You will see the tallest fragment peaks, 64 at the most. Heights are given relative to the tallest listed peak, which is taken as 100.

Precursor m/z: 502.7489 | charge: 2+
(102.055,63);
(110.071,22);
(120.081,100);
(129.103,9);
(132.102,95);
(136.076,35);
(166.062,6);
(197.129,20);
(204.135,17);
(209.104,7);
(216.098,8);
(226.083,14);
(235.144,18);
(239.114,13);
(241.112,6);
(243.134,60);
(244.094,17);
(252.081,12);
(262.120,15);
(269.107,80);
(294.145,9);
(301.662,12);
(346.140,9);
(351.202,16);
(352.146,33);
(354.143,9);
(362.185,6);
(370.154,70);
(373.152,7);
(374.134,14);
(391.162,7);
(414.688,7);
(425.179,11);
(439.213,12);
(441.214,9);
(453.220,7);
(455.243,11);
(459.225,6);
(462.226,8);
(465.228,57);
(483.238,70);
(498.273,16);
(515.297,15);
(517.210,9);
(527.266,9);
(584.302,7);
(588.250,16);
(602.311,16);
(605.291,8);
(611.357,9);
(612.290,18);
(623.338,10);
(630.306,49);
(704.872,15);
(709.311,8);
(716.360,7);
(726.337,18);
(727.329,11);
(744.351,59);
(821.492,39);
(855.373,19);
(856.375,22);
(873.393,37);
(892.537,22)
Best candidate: MHTIFNEL
P(correct): 0.99
Modified residues: none; Calculated mass: 1003.4797 Da; Precursor error: +3.5 ppm; Matched intensity: 65%; Bonds covered: 6 of 7; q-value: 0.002; Species: Cellulophaga lytica; Neutral mass: 1003.483 Da; Stretches of unproven order: M1-H2
Matched peaks:
y1: 132.10
b2: 269.11
b3: 370.15
b4: 483.24
b5: 630.31
b6: 744.35
b7: 873.39
y2-H2O: 243.13
b3-H2O: 352.15
b4-H2O: 465.23
b6-H2O: 726.34
b6-NH3: 727.33
a2: 241.11
a4: 455.24
a5: 602.31
a6: 716.36
int. NE-CO: 216.10
int. NE-H2O: 226.08
int. HT: 239.11
int. NE: 244.09
int. FN: 262.12
int. FNE-H2O: 373.15
int. FNE: 391.16
imm(E): 102.06
imm(H): 110.07
imm(F): 120.08

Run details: Species in the dataset: Cellulophaga lytica and Pseudosulfitobacter pseudonitzschiae. Enzyme used for proteolysis: trypsin. Spectra were acquired by HCD fragmentation; the instrument was Orbitrap Exploris 480.